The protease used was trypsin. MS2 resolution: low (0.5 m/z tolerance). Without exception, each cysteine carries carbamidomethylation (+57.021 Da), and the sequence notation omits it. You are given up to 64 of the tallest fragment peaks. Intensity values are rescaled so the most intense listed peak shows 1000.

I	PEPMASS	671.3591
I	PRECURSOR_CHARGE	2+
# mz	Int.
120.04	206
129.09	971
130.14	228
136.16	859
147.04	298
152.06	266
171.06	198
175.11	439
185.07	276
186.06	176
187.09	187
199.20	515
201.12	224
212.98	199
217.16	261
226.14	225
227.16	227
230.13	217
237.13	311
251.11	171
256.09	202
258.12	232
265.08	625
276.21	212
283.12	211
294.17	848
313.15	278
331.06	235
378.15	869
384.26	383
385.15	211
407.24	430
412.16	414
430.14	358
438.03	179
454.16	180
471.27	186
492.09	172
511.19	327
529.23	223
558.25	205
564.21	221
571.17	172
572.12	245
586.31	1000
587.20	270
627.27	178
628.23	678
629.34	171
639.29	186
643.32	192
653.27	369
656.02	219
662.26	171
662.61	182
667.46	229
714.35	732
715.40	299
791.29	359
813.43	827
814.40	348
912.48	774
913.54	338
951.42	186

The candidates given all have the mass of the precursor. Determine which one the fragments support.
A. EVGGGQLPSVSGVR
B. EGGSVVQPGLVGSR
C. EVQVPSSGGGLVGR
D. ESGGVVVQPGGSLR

D
Ion matches (b and y): 4 for A, 8 for B, 3 for C and 11 for D.

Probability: 99%
Peak identities:
m/z 175.11: y1
m/z 586.31: y6
m/z 714.35: y7
m/z 813.43: y8
m/z 407.24: y8++
m/z 912.48: y9
m/z 217.16: b2
m/z 331.06: b4
m/z 430.14: b5
m/z 529.23: b6
m/z 628.23: b7
m/z 471.27: y5-H2O
m/z 256.09: b3-H2O
m/z 313.15: b4-H2O
m/z 412.16: b5-H2O
m/z 511.19: b6-H2O
m/z 662.61: precursor-H2O++
m/z 587.20: y6 M+1
m/z 629.34: b7 M+1
m/z 715.40: y7 M+1
m/z 814.40: y8 M+1
m/z 913.54: y9 M+1